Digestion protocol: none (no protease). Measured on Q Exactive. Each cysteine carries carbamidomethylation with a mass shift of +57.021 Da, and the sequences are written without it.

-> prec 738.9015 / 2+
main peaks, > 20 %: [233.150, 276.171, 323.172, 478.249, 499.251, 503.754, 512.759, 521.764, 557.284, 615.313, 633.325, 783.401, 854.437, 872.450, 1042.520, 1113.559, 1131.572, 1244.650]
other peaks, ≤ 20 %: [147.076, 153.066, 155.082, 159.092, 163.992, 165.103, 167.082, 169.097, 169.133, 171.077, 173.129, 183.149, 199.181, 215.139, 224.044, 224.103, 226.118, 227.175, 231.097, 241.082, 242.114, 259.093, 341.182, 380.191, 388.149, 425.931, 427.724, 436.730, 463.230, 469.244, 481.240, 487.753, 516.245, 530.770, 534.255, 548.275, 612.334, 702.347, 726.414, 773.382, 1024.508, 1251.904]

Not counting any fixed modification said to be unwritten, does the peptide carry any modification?
No modifications to list.

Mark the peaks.
* 169.097 = int. PA
* 199.181 = int. II-CO
* 215.139 = y2-H2O
* 227.175 = int. II
* 231.097 = a2
* 233.150 = y2
* 241.082 = b2-H2O
* 259.093 = b2
* 276.171 = int. FK
* 341.182 = int. PAAT
* 388.149 = b3-H2O
* 427.724 = b8-H2O++
* 436.730 = b8++
* 478.249 = b9-H2O++
* 499.251 = int. PAATSA
* 516.245 = b4-H2O
* 521.764 = b10-H2O++
* 530.770 = b10++
* 534.255 = b4
* 557.284 = b11-H2O++
* 615.313 = b5-H2O
* 633.325 = b5
* 783.401 = b7-H2O
* 854.437 = b8-H2O
* 872.450 = b8
* 1042.520 = b10-H2O
* 1113.559 = b11-H2O
* 1131.572 = b11
* 1244.650 = b12

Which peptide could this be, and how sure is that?
EEFKVPAATSAIIT
How sure: 99%

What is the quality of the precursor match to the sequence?
Error in ppm: +0.9 (calculated m/z 738.9009).

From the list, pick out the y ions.
y2.

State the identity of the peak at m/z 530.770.
The peak at m/z 530.770 belongs to b10++, i.e. the first 10 residues (EEFKVPAATS), charge 2+.

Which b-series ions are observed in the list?
b2, b4, b5, b8, b10, b11 and b12.